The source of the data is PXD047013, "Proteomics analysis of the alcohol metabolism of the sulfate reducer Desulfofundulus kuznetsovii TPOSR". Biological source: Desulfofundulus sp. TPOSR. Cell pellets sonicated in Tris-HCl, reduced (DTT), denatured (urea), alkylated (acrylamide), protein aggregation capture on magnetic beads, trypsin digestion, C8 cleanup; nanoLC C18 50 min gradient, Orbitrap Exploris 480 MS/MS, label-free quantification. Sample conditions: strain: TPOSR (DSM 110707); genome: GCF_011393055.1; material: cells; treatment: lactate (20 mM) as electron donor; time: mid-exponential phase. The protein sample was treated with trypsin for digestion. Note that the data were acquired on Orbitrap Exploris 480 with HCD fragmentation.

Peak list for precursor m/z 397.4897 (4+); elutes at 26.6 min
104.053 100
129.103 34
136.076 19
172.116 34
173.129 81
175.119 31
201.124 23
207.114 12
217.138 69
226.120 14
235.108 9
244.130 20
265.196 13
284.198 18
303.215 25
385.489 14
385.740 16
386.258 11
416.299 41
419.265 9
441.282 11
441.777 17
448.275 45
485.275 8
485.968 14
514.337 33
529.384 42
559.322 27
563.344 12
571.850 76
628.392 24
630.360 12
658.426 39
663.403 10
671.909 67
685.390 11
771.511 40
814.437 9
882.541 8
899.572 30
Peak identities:
175.119	y1
303.215	y2
416.299	y3
529.384	y4
265.196	y4++
658.426	y5
771.511	y6
386.258	y6++
899.572	y7
514.337	y8++
571.850	y9++
628.392	y10++
419.265	y10+++
671.909	y11++
448.275	y11+++
485.968	y12+++
882.541	y7-NH3
441.282	y7-H2O++
441.777	y7-NH3++
217.138	a2
173.129	internal LS-CO
201.124	internal LS
244.130	internal DK
485.275	internal IDKQ
104.053	imm(M)
Possible sequences:
1. MLSIDKQLEIIKR: confident, 99%
PTMs: none | Calculated monoisotopic mass: 1585.9225 Da | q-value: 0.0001